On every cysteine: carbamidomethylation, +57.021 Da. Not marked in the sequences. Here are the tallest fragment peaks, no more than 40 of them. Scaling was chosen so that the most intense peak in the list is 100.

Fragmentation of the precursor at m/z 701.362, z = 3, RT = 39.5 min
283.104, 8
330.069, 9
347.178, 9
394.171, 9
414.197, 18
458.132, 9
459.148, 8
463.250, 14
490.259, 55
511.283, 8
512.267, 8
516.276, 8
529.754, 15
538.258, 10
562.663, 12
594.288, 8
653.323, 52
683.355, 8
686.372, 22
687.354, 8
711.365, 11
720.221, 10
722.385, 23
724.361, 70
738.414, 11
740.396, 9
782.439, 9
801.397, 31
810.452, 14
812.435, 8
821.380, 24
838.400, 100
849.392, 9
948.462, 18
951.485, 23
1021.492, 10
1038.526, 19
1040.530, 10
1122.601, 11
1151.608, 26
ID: AGGLDPTVVNGGIINAYGTNAK (fairly confident)
PTMs: none; Elemental formula: C91H148N26O31; Bonds covered: 8 of 21; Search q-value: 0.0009; Source protein: UDP-N-acetylmuramate--L-alanine ligase (murC, B8H086); Residues: 136-157; Measured neutral mass: 2101.064 Da; Cleavage: one end was not made by the enzyme
Marked peaks: 838.40 = y8; 724.36 = y7; 490.26 = y5; 653.32 = y6; 1151.61 = b13; 821.38 = y8-NH3; 951.49 = y9; 1038.53 = b12; 414.20 = b5; 711.37 = b8; 1021.49 = b12-NH3; 594.29 = b7-H2O; 687.35 = y14-H2O++; 511.28 = int(PTVVN)

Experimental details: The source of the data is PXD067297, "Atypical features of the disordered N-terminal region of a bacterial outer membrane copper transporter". This one is from Caulobacter vibrioides NA1000. Conditions of this sample: strain: NA1000; medium: PYE. Protease used: trypsin. Measured on timsTOF Pro.